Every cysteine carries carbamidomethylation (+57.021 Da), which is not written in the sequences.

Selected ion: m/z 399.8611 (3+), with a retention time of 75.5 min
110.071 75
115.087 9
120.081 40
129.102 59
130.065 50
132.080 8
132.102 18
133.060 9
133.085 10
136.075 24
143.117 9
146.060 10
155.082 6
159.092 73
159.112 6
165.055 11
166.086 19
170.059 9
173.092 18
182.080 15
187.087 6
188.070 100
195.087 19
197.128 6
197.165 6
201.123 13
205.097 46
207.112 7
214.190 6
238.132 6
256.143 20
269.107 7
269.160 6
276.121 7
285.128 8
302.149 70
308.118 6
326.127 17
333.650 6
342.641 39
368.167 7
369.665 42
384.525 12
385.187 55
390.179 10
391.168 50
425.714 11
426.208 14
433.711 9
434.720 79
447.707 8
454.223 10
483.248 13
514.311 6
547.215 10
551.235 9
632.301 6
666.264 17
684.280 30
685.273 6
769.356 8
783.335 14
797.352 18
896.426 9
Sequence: HGMKDDIVPW (confidence 0.99)
Modifications: none; Calculated monoisotopic mass: 1196.5648 Da; Precursor mass error: -2.8 ppm; Share of listed intensity explained: 35%; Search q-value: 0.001; Taxon: Homo sapiens; Residues the ladder does not order: H1-G2
Peak labels: {"immonium H": 110.071, "immonium W": 159.092, "y1-H2O": 187.087, "b2": 195.087, "y1": 205.097, "b5-H2O^2+": 276.121, "b5^2+": 285.128, "y2": 302.149, "b3-H2O": 308.118, "b3": 326.127, "b6^2+": 342.641, "b7-H2O^2+": 390.179, "b4": 454.223, "b5-H2O": 551.235, "b6-H2O": 666.264, "b6": 684.280, "b7": 797.352, "b8": 896.426}

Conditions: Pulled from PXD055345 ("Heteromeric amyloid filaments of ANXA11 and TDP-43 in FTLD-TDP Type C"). The analysed material came from Homo sapiens. Conditions of this sample: material: prefrontal cortex, sarkosyl-insoluble filament extract; clinical group: FTLD-TDP type C; extract: sarkosyl-insoluble, chymotrypsin digest; fraction: 2. Proteolysis was carried out with chymotrypsin. Mass spectrometer Q Exactive Plus, fragmentation HCD.